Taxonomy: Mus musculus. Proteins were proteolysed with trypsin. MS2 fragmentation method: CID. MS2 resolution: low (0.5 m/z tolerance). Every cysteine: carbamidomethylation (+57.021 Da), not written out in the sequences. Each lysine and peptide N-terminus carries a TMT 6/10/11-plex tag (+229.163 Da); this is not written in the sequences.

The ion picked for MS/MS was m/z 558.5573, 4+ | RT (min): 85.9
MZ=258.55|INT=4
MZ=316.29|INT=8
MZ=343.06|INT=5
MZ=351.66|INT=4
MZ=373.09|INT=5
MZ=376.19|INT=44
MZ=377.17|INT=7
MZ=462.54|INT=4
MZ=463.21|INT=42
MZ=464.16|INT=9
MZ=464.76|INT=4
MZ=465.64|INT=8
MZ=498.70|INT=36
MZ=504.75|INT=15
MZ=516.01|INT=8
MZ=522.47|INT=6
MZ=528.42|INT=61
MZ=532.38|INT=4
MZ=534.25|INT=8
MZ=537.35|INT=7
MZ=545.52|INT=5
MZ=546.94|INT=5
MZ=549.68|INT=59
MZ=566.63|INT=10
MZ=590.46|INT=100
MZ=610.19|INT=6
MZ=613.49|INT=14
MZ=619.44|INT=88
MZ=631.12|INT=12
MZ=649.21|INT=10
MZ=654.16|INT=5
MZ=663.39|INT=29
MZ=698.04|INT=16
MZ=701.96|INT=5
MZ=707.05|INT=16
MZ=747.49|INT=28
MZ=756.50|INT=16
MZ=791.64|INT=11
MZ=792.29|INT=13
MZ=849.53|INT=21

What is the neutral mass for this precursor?
2230.200 Da, i.e. (m/z − 1.00728) × 4.

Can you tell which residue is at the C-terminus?
Lysine, K.

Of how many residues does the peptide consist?
Its length is 17 residues.

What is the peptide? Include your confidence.
LAWVSHDSTVSVADASK
Match confidence: 99%

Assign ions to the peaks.
y1	376.19
y2	463.21
y3	534.25
y4	649.21
b1	343.06
b10²⁺	663.39
b11²⁺	707.05
b12²⁺	756.50
b13²⁺	792.29
b14²⁺	849.53
b11-H2O²⁺	698.04
b12-H2O²⁺	747.49
y1+i	377.17
y2+i	464.16

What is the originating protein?
Actin-related protein 2/3 complex subunit 1A (Arpc1a, Q9R0Q6), residues 219 to 235.

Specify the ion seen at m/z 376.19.
The peak at m/z 376.19 is assigned to y1, which represents the last residue (K), charge 1+.

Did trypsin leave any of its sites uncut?
It has none.